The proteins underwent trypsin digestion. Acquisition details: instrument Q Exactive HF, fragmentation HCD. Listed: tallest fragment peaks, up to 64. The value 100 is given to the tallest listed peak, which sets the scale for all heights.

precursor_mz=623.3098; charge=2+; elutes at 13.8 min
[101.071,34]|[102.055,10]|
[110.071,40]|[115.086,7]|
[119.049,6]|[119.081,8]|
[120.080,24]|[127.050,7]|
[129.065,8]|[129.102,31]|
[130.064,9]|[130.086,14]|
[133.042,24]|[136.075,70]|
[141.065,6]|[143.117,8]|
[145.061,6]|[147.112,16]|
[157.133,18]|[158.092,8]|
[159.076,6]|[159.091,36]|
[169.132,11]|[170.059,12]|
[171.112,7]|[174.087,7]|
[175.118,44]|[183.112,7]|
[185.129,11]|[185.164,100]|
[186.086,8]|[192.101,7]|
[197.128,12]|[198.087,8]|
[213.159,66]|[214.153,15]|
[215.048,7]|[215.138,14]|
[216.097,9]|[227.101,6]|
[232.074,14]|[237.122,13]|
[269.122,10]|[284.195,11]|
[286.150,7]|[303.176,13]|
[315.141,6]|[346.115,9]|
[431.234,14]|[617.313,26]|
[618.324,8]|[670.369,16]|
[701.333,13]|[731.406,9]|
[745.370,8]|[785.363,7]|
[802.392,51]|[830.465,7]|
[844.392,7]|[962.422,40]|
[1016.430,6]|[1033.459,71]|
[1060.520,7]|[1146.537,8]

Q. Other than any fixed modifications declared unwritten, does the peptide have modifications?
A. Yes. On the peptide: carbamidomethylation on C4.

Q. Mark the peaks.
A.
m/z 175.12: y1
m/z 303.18: y2
m/z 431.23: y3
m/z 617.31: y4
m/z 745.37: y5
m/z 802.39: y6
m/z 962.42: y7
m/z 1033.46: y8
m/z 1146.54: y9
m/z 213.16: b2
m/z 284.20: b3
m/z 158.09: y1-17
m/z 286.15: y2-17
m/z 785.36: y6-17
m/z 1016.43: y8-17
m/z 185.16: a2
m/z 157.13: internal-LA-28
m/z 185.13: internal-LA
m/z 186.09: internal-GQ
m/z 232.07: internal-AC[Carbamidomethyl]
m/z 315.14: internal-QW
m/z 346.12: internal-C[Carbamidomethyl]GQ
m/z 101.07: immonium Q
m/z 133.04: immonium C(cam)
m/z 159.09: immonium W

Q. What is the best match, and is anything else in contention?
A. VLAC[Carbamidomethyl]GQWQQR (confidence 0.99)

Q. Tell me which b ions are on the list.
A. b2 and b3.

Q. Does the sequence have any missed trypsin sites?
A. There are none.

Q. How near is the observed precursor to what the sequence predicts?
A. Referenced to the computed m/z of 623.3115, the error is -2.7 ppm.